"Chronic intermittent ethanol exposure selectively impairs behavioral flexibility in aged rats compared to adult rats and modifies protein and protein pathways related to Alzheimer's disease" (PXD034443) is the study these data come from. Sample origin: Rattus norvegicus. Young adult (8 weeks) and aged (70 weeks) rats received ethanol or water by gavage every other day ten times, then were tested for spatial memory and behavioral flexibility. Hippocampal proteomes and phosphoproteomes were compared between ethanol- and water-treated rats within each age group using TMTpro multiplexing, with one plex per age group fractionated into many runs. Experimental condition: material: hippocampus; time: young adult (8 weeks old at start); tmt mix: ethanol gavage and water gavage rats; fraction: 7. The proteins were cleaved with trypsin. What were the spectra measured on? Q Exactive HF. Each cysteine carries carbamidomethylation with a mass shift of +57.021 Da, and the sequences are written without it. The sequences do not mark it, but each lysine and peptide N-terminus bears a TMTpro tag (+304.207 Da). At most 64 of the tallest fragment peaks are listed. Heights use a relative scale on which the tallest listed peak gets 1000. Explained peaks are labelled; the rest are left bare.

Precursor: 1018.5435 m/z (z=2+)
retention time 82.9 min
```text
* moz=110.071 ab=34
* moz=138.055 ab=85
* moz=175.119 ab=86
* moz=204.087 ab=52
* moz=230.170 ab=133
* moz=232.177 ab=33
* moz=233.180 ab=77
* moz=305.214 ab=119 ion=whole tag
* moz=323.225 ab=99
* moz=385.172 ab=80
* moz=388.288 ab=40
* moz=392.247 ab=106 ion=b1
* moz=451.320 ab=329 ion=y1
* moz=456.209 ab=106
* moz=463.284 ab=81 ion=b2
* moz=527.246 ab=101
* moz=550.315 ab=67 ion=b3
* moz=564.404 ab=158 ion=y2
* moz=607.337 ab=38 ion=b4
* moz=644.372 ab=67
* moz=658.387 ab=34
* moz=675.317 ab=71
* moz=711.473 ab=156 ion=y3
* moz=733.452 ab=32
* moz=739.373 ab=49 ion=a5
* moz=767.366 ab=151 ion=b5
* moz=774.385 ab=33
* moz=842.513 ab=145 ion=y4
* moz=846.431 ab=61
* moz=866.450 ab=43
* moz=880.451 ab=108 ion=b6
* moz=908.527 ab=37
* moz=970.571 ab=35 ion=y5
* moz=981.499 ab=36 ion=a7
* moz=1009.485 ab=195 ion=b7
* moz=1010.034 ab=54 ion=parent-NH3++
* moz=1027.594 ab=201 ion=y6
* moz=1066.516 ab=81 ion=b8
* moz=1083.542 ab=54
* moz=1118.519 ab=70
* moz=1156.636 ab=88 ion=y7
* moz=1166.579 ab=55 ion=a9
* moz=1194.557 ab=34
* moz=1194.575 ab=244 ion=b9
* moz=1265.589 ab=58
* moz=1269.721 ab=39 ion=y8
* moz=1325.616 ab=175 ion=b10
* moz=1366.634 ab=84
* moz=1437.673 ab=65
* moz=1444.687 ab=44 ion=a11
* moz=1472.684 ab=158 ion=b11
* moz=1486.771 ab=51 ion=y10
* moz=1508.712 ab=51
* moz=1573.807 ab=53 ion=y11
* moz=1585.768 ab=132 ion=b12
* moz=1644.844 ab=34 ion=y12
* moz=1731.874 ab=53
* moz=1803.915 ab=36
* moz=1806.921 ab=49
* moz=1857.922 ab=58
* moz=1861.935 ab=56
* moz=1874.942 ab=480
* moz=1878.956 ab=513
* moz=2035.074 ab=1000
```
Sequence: SASGCLEGQMFLK (confident, 99%)
Modifications: only the fixed ones; Molecular formula: C76[13C]14H148N18[15N]4O26S2; Calculated mass: 2035.0728 Da; Mass error: -0.2 ppm; Backbone bonds with an ion: 12 of 12; Taxon: Rattus norvegicus; Specificity: one end was not made by the enzyme; Order not fixed by the main ion series: none